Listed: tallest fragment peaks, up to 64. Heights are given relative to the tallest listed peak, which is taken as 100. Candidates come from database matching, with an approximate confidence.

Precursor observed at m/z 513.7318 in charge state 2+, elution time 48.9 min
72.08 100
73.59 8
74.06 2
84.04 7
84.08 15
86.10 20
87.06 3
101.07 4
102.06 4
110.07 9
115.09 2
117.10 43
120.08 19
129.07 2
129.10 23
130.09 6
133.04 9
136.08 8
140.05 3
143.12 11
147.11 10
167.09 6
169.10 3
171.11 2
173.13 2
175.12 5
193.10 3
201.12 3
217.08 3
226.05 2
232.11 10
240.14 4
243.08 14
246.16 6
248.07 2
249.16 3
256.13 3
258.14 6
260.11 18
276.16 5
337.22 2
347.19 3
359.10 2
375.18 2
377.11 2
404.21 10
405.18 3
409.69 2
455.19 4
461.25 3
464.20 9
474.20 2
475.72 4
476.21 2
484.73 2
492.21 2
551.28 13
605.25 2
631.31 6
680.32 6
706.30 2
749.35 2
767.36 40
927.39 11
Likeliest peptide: VC[+57.0215]SEFGAEK
Match probability: 99%
Elemental formula: C43H67N11O16S
Calculated mass: 1025.4488 Da
Precursor error: +0.2 ppm
Share of listed intensity explained: 64%
Bond coverage: 8 of 8
Protein's organism: Nematostella vectensis
Order taken from the database: none
Peak identities:
72.08: V immonium
767.36: y7
129.10: y1-H2O
120.08: F immonium
260.11: b2
84.08: K-NH3 immonium
551.28: y5
927.39: y8
232.11: a2
147.11: y1
404.21: y4
464.20: y8^2+
133.04: C(cam) immonium
84.04: E-H2O immonium
130.09: y1-NH3
258.14: y2-H2O
680.32: y6
276.16: y2
102.06: E immonium
455.19: y8-H2O^2+
101.07: internal GA-CO
347.19: y3
217.08: internal SE
405.18: internal EFGA
377.11: internal C[+57.0215]SE
375.18: y7-H2O^2+
749.35: y7-H2O
248.07: internal C[+57.0215]S
129.07: internal GA
359.10: internal C[+57.0215]SE-H2O

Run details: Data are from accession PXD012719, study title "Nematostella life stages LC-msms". Sample: Nematostella vectensis. Protease for the digest: trypsin. Fragmentation by HCD; spectra measured on Q Exactive.